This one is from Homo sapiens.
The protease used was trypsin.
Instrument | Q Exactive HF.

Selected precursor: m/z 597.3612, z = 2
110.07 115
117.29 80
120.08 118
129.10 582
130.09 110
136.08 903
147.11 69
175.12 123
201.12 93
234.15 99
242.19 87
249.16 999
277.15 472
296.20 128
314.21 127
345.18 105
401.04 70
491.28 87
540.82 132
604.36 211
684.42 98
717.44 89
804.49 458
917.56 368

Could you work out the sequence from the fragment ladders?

The precursor has m/z 597.3612 and charge 2+, which gives a neutral mass of 1192.708 Da.

y series from the C-terminal end, starting value H2O + H+ (19.018):
y1 147.11: +128.09 = K
y2 234.15: +87.04 = S
y4 491.28: +257.13 = possibly A + W, or E + K, or R + T (order not shown)
y5 604.36: +113.08 = L/I
y6 717.44: +113.08 = L/I
y7 804.49: +87.05 = S
y8 917.56: +113.07 = L/I
From the last y ion to the whole peptide (MH+): 276.16 = possibly L/I + Y (order not shown)

These singly charged ions give only part of the sequence: <276.16>LSLL<257.13>SK. L = Leu or Ile.

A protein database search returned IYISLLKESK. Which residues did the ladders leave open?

Gap 276.16 -> IY (276.147)
Gap 257.13 -> KE (257.138)
The whole peptide comes to 1192.707 Da, against 1192.708 measured.

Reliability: very strong, 99%
Identified fragments: 147.11 y1+ | 234.15 y2+ | 491.28 y4+ | 604.36 y5+ | 717.44 y6+ | 804.49 y7+ | 917.56 y8+ | 540.82 y9++ | 277.15 b2+ | 129.10 y1-H2O+ | 130.09 y1-NH3+ | 345.18 y3-H2O+ | 249.16 a2+ | 201.12 int. IS | 242.19 int. LK | 296.20 int. ISL-H2O | 314.21 int. ISL | 136.08 imm Y